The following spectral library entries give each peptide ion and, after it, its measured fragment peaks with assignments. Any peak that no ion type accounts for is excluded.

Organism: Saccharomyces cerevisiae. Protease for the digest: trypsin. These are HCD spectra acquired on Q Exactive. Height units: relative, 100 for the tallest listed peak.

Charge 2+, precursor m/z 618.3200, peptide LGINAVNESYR
86.0969 100 Imm-L/I
102.0547 11 Imm-E
136.0757 23 Imm-Y
143.1167 8 a2
158.0920 11 y1-NH3
171.1121 9 b2
175.1194 46 y1
668.3021 15 y5
767.3583 10 y6
838.3973 8 y7
952.4330 15 y8
Assignment confidence: almost certain, 99%